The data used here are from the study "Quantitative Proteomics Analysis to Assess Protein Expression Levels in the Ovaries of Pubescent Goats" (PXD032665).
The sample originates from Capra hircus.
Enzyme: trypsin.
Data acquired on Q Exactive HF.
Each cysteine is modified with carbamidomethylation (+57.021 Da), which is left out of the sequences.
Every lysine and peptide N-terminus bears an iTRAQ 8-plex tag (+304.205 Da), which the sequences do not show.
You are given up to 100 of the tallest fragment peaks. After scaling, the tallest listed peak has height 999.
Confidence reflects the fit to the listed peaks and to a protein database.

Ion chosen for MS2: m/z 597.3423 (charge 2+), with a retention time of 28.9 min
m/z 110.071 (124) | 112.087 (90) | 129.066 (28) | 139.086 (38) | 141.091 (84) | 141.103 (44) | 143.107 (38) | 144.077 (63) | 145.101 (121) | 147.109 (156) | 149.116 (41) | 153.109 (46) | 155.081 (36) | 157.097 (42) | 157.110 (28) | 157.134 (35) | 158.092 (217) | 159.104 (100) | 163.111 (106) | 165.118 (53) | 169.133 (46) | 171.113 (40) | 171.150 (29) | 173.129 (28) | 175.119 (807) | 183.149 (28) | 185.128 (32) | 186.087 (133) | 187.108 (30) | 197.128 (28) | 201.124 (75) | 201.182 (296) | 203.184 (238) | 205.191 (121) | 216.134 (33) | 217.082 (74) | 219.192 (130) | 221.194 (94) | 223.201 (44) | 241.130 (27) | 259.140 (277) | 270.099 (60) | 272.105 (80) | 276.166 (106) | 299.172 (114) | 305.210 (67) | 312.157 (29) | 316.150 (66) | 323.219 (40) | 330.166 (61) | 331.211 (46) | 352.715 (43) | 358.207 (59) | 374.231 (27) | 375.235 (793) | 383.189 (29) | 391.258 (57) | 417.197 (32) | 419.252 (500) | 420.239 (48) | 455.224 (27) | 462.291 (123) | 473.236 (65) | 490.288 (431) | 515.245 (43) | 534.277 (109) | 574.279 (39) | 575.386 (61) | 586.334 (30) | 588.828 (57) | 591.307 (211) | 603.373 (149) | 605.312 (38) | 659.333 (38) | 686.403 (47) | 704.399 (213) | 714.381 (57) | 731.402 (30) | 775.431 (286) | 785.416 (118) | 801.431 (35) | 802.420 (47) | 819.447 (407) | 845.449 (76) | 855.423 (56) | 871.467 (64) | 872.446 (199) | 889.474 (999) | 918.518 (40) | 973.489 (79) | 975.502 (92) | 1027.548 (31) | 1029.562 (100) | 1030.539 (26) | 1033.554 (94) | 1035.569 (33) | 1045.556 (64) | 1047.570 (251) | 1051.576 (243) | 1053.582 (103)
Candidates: {"NAITDVTR": 0.98}
PTMs: only the fixed ones; Calculated monoisotopic mass: 1192.6719 Da; Mass error: -1.5 ppm; Explained intensity: 49%; Bonds covered: 6 of 7; Residues whose order the peaks leave open: T4-D5
Assignments:
m/z 175.12: y1
m/z 276.17: y2
m/z 375.24: y3
m/z 591.31: y5
m/z 704.40: y6
m/z 775.43: y7
m/z 419.25: b1
m/z 490.29: b2
m/z 603.37: b3
m/z 819.45: b5
m/z 918.52: b6
m/z 158.09: y1-NH3
m/z 259.14: y2-NH3
m/z 358.21: y3-NH3
m/z 473.24: y4-NH3
m/z 574.28: y5-NH3
m/z 686.40: b4-H2O
m/z 801.43: b5-H2O
m/z 802.42: b5-NH3
m/z 391.26: a1
m/z 462.29: a2
m/z 575.39: a3
m/z 588.83: prec-NH3++
m/z 157.13: int. AI-CO
m/z 173.13: int. VT-CO
m/z 185.13: int. AI
m/z 201.12: int. VT
m/z 217.08: int. TD
m/z 312.16: int. ITD-H2O
m/z 316.15: int. TDV
m/z 330.17: int. ITD
m/z 417.20: int. TDVT
m/z 112.09: imm R-NH3
m/z 305.21: intact tag